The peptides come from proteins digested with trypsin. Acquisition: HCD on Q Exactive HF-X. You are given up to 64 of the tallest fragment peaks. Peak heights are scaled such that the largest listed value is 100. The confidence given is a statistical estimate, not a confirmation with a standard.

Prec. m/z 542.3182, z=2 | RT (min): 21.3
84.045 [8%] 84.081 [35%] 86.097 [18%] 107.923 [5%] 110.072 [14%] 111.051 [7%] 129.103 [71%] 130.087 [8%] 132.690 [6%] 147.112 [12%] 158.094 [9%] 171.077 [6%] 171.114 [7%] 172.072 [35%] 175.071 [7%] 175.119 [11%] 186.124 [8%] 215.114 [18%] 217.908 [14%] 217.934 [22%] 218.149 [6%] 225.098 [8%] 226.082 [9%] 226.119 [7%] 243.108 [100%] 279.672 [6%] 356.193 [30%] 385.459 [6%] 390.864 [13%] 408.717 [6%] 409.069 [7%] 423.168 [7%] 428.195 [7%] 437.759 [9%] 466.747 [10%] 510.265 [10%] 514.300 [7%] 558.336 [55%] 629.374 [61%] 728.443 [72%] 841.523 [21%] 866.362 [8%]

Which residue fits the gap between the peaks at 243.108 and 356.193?
Gap of 113.085 observed, consistent with residue mass 113.084 for leucine or isoleucine (L/I).

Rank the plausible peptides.
NGAIVAPGKTR, near certain

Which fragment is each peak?
175.119 [y1] | 558.336 [y5] | 279.672 [y5 2+] | 629.374 [y6] | 728.443 [y7] | 841.523 [y8] | 172.072 [b2] | 243.108 [b3] | 356.193 [b4] | 158.094 [y1-NH3] | 225.098 [b3-H2O] | 226.082 [b3-NH3] | 215.114 [a3] | 171.114 [internal VA] | 186.124 [internal GK] | 226.119 [internal APG] | 84.081 [imm. K-NH3] | 86.097 [imm. L/I]

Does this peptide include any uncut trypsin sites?
After K9; 1 in total.

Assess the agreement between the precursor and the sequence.
The calculated value is m/z 542.3171, and the resulting error is +2.0 ppm.

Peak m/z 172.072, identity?
You are looking at b2 at m/z 172.072, which corresponds to the first 2 residues (NG), charge 1+.